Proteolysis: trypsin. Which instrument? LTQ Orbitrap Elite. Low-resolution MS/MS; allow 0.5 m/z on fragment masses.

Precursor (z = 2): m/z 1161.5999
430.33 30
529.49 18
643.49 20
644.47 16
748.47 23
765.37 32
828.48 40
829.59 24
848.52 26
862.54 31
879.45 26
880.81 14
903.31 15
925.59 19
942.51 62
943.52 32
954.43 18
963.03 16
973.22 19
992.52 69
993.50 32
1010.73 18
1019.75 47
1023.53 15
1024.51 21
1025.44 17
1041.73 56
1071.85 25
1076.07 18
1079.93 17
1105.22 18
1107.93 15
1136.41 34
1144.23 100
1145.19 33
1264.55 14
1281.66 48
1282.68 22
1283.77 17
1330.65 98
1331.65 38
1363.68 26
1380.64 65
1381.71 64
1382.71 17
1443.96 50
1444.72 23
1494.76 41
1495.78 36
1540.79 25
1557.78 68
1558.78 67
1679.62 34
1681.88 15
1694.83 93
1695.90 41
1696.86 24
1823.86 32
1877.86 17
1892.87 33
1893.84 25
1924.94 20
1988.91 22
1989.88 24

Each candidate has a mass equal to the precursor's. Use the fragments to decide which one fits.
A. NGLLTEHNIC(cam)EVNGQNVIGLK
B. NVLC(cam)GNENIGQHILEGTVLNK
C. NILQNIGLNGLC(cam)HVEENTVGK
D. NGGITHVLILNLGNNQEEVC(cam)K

Option: A; peptide: NGLLTEHNIC(cam)EVNGQNVIGLK.

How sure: 0.99
Interpreted peaks:
| m/z | ion |
|---|---|
| 430.33 | y4 |
| 529.49 | y5 |
| 643.49 | y6 |
| 828.48 | y8 |
| 942.51 | y9 |
| 1041.73 | y10 |
| 1330.65 | y12 |
| 1557.78 | y14 |
| 1694.83 | y15 |
| 1823.86 | y16 |
| 1924.94 | y17 |
| 963.03 | y17++ |
| 1019.75 | y18++ |
| 1076.07 | y19++ |
| 765.37 | b7 |
| 879.45 | b8 |
| 992.52 | b9 |
| 1281.66 | b11 |
| 1380.64 | b12 |
| 1494.76 | b13 |
| 1679.62 | b15 |
| 1892.87 | b17 |
| 925.59 | y9-NH3 |
| 1024.51 | y10-NH3 |
| 1540.79 | y14-NH3 |
| 1010.73 | y18-H2O++ |
| 1264.55 | b11-NH3 |
| 1363.68 | b12-NH3 |
| 1988.91 | b18-NH3 |
| 829.59 | y8 isotope |
| 943.52 | y9 isotope |
| 993.50 | b9 isotope |
| 1025.44 | y10-NH3 isotope |
| 1282.68 | b11 isotope |
| 1331.65 | y12 isotope |
| 1381.71 | b12 isotope |
| 1495.78 | b13 isotope |
| 1558.78 | y14 isotope |
| 1695.90 | y15 isotope |
| 1893.84 | b17 isotope |
| 1989.88 | b18-NH3 isotope |